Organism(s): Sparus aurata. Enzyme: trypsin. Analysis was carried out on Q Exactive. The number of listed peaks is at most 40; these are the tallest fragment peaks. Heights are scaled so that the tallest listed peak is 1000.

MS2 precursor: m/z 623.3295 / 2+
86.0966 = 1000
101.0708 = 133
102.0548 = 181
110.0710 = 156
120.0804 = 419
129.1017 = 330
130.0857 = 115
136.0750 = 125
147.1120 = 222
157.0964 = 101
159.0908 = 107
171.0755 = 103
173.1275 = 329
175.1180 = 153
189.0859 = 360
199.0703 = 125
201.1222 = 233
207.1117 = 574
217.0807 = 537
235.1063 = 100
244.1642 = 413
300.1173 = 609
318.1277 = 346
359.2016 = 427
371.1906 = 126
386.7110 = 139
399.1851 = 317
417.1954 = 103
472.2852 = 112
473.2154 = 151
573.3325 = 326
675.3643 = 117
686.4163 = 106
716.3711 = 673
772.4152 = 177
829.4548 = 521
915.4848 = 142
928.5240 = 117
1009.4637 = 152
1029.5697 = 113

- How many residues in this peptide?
  Its length is 12 residues.

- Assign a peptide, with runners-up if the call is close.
  SETVIGGMNLPK (0.99)

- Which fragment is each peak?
    147.1120 y1+
  244.1642 y2+
  716.3711 y7+
  829.4548 y8+
  928.5240 y9+
  1029.5697 y10+
  217.0807 b2+
  318.1277 b3+
  417.1954 b4+
  129.1017 y1-H2O+
  130.0857 y1-NH3+
  199.0703 b2-H2O+
  300.1173 b3-H2O+
  399.1851 b4-H2O+
  189.0859 a2+
  173.1275 internal-TV-CO
  201.1222 internal-TV
  86.0966 imm(L/I)
  102.0548 imm(E)